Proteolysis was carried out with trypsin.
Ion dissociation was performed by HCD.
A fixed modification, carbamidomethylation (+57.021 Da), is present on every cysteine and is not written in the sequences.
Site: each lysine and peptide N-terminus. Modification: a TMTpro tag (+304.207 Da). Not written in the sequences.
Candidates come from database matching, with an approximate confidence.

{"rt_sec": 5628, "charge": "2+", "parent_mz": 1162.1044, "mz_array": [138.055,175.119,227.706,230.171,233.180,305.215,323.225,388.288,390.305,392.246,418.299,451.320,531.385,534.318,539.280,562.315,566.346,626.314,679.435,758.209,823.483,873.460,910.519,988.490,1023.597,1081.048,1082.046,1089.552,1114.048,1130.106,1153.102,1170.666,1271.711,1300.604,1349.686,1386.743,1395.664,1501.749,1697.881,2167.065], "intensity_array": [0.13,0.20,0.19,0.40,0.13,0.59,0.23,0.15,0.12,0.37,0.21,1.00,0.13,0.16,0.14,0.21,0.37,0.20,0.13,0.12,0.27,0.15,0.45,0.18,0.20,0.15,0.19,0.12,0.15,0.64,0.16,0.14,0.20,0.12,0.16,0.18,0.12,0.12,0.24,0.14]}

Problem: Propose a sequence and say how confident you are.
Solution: SM(+15.99)SPVDDTFISGSLDK, probability 99%

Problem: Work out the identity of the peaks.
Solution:
y1 +K 451.320
y2 +D 566.346
y3 +L 679.435
y5 +GS 823.483
y6 +S 910.519
y7 +I 1023.597
y8 +F 1170.666
y9 +T 1271.711
y10 +D 1386.743
y13 +PVD 1697.881
b1 +S 392.246
b2 +M(+15.99) 539.280
b3 +S 626.314
b9 1300.604
b3-64 562.315
b6-64 873.460
b7-64 988.490
b10-64 1349.686
b10-18 1395.664
precursor-64^2+ 1130.106
precursor-18^2+ 1153.102
whole tag 305.215

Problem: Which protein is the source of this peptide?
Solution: WD repeat-containing protein 82 (WDR82, Q6UXN9, Homo sapiens), residues 114 to 129.

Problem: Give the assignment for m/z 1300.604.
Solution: m/z 1300.604: b9, the first 9 residues (SMSPVDDTF), charge 1+.

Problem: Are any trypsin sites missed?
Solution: Zero missed sites.

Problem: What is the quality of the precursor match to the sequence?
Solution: Theoretical m/z = 1162.1028, thus error = +1.4 ppm.